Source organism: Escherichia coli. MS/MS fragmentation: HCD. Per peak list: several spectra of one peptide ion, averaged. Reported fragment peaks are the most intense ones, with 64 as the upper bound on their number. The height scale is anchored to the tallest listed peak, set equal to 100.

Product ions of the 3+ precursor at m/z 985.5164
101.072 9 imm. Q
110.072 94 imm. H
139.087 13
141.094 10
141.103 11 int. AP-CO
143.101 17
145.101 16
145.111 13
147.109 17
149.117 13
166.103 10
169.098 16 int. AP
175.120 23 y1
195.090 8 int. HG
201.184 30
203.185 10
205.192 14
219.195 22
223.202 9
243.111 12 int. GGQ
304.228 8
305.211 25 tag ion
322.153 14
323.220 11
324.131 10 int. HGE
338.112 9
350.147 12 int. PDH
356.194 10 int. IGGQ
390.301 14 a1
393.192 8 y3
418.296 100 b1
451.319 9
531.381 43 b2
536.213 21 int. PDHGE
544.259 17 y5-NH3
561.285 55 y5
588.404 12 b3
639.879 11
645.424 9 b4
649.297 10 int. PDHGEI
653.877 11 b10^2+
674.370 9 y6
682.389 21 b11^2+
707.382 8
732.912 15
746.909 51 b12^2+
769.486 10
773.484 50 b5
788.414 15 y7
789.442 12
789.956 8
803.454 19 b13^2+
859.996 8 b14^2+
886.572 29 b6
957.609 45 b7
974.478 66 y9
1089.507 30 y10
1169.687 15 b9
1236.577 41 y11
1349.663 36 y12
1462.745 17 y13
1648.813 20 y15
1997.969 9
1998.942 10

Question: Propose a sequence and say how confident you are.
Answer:
#1 (+304.21)-LIGGQIAPDHGEILFDGENIPAMSR (firm, 99%)

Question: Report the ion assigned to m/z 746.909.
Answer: The signal at m/z 746.909 is annotated b12^2+: the first 12 residues (LIGGQIAPDHGE), charge 2+.

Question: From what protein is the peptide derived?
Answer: Intermembrane phospholipid transport system ATP-binding protein MlaF (mlaF, P63386), residues 53 to 77.

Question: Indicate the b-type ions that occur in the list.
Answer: b1, b2, b3, b4, b5, b6, b7, b9, b10, b11, b12, b13 and b14.